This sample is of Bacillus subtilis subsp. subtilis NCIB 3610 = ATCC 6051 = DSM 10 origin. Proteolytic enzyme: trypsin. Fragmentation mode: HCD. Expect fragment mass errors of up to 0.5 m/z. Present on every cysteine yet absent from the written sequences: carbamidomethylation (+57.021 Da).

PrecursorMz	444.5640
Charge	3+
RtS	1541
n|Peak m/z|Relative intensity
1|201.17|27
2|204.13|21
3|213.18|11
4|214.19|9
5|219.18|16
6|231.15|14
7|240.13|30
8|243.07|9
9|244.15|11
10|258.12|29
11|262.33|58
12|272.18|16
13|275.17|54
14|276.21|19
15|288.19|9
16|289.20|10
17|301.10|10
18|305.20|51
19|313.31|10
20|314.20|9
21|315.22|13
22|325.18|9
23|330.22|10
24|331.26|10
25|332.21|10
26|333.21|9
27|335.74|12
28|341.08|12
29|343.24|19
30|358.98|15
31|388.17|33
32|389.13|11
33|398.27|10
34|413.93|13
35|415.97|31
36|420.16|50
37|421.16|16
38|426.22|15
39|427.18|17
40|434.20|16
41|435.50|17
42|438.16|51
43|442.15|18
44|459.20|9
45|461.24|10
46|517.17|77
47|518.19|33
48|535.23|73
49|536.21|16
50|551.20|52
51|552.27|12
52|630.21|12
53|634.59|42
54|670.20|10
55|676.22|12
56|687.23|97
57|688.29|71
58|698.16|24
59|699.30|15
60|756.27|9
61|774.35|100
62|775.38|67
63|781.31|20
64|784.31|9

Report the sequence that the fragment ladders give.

Charge 3+ and m/z 444.5640 put the neutral mass of the precursor at 1330.670 Da.

The y ladder begins at 19.018 (water plus a proton) and is read from the C-terminus:
y2 204.13: +185.11 = possibly A + N, or G + K/Q (order not shown)
y3 305.20: +101.07 = T
y4 434.20: +129.00 = E
y5 535.23: +101.03 = T
y7 781.31: +246.08 = possibly D + M, or F + V, or M(+15.99) + V (order not shown)
Going from the last y ion to the whole peptide (MH+): 550.37 = a gap of unknown composition

b ladder as read from the N-terminus, with a proton (1.007) as the base:
b2 275.17: +274.16 = possibly C(+57.02) + N, or H + H (order not shown)
b3 438.16: +162.99 = Y
b4 551.20: +113.04 = L/I

From these steps alone: <gap 274.16>YL<gap 246.08>TET<gap 185.11>. L stands for leucine or isoleucine, which have the same mass.

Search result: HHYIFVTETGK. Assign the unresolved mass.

HH weighs 274.118, for the gap of 274.16.
FV weighs 246.137, for the gap of 246.08.
GK weighs 185.116, for the gap of 185.11.
The peptide's calculated mass is 1330.667 Da.

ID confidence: 99%
Explained peaks: 204.13 y2, 305.20 y3, 434.20 y4, 535.23 y5, 781.31 y7, 275.17 b2, 438.16 b3, 551.20 b4, 420.16 b3-H2O, 421.16 b3-H2O iso1, 536.21 y5 iso1, 552.27 b4 iso1